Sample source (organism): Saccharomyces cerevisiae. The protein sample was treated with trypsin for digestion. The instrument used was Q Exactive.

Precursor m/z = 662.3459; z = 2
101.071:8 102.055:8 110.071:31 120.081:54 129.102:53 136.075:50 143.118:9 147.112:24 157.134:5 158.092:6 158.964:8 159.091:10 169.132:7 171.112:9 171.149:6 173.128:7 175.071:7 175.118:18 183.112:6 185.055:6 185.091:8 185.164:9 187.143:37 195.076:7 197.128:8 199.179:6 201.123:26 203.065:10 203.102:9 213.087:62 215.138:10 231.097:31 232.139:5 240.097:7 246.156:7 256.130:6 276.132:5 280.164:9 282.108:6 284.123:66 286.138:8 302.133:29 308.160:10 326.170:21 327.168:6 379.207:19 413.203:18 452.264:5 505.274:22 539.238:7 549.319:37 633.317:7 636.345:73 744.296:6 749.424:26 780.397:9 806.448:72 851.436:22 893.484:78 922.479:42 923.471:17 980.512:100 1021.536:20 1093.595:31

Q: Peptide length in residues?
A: Number of residues: 13.

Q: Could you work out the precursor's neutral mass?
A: Computed: 1322.677 Da. Method: (m/z − 1.00728) × 2.

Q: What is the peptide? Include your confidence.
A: ETLSSGLSGIFGR (prob. 0.99)

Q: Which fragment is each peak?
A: 980.512 y10; 893.484 y9; 636.345 y6; 806.448 y8; 213.087 b2-H2O; 120.081 imm(F); 187.143 internal-TL-CO; 1093.595 y11; 231.097 b2; 749.424 y7; 201.123 internal-LS; 326.170 b3-H2O; 379.207 y3; 175.118 y1; 413.203 b4-H2O; 215.138 internal-TL; 171.112 internal-GL; 143.118 internal-GL-CO; 203.102 a2; 197.128 internal-TL-H2O; 102.055 a1; 175.071 internal-SS; 173.128 internal-LS-CO; 158.092 y1-NH3; 183.112 internal-LS-H2O; 232.139 y2

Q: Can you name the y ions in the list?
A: y1, y2, y3, y6, y7, y8, y9, y10 and y11.